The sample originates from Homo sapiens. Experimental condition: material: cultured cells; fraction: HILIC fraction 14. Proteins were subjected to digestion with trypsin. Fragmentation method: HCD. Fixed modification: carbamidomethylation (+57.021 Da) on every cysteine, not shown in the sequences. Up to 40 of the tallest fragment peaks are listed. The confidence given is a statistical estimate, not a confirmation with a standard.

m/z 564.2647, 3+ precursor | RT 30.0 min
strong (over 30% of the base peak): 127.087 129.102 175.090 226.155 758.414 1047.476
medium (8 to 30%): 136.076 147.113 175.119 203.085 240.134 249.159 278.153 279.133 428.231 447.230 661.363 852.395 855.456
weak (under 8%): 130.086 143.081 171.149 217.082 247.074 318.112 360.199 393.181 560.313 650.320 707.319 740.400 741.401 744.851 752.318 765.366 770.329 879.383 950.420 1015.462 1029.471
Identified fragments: 129.10 = y1-H2O, 130.09 = y1-NH3, 147.11 = y1, 175.09 = a2, 203.09 = b2, 278.15 = y2, 318.11 = b3, 393.18 = y3, 650.32 = y5, 707.32 = b14^2+, 744.85 = y14^2+, 852.40 = b9-NH3, 879.38 = y8, 950.42 = y9, 1029.47 = y10-H2O, 1047.48 = y10
Putative peptide: AMDTPKPAGGDEKDMK 99%
Modified residues: none
Elemental formula: C69H115N19O26S2
Calculated monoisotopic mass: 1689.7702 Da
Explained intensity: 47%
Protein's organism: Homo sapiens
Neutral mass: 1689.772 Da